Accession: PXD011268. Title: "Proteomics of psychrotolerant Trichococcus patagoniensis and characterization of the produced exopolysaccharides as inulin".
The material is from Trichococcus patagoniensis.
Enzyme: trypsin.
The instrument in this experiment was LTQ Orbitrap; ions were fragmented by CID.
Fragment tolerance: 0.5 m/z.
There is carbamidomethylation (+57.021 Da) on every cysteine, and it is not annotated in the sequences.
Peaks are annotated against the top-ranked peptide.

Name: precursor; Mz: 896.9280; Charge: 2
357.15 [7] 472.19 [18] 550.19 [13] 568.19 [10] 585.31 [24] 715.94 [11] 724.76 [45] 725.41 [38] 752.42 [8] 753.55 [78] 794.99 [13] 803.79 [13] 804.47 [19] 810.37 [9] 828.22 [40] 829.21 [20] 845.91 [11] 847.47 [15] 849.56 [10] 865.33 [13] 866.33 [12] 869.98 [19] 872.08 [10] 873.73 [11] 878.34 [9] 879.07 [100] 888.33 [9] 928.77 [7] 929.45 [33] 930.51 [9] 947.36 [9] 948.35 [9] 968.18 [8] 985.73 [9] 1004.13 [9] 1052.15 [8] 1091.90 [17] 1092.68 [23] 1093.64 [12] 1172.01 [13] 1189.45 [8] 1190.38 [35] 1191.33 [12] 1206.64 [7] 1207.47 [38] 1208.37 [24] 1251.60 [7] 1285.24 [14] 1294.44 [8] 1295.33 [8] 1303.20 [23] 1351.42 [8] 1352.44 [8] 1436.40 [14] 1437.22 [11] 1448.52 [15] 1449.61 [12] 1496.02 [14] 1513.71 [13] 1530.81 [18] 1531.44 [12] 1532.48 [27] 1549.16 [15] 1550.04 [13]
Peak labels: y3 357.15 | y4 472.19 | b7-H2O or y5-NH3 568.19 | y5 585.31 | y13 2+ 724.76 | y14 2+ 753.55 | y15 2+ 803.79 | y7-H2O 810.37 | y7 828.22 | y7 isotope 829.21 | y8 929.45 | y8 isotope 930.51 | b10-H2O 947.36 | y9 1092.68 | y9 isotope 1093.64 | y10-H2O 1189.45 | b12-H2O 1190.38 | b12-H2O isotope 1191.33 | y10 1207.47 | y11 1294.44 | y11 isotope 1295.33 | y12 1351.42 | y12 isotope 1352.44 | b14 1436.40 | b14 isotope 1437.22 | y13 1448.52 | y13 isotope 1449.61 | b15-H2O 1531.44
Peptide: EGTGPGSDYTGWIDLPK - almost certain
Chemical formula: C80H117N19O28; Precursor error: +5.5 ppm; Matched intensity: 48%; Bond coverage: 12 of 16; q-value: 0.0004; Protein: Glucose-6-phosphate isomerase (pgi, A0A2T5IJ61); Organism: Trichococcus patagoniensis; Residues the ladder does not order: E1-G2, G11-W12, L15-K17